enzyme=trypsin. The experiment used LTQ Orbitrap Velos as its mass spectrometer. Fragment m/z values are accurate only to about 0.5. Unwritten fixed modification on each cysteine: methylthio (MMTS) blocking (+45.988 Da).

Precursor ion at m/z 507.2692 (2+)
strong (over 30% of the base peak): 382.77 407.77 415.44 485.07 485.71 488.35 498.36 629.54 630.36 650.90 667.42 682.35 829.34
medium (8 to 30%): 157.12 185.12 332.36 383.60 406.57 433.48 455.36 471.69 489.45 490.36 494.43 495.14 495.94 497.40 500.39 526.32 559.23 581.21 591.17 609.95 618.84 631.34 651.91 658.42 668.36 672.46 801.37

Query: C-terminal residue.
Lysine, i.e. K.

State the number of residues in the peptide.
The peptide has 9 residues.

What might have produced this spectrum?
1. AIM[+15.9949]TYLASK, 95%

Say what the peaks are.
a(2) 157.12 | b(2) 185.12 | b(3) 332.36 | y(7)(2+) 415.44 | y(8)(2+) 471.69 | parent-H2O(2+) 498.36 | y(5) 581.21 | y(6) 682.35 | y(7) 829.34

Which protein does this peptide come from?
Glutathione S-transferase D7 (A0A6C0M9R9), residues 69 to 77 (other genes whose proteins hold it: 10).

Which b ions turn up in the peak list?
b2 and b3.

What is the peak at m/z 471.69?
The peak at m/z 471.69 is assigned to y(8)(2+), which represents the last 8 residues (IMTYLASK), charge 2+.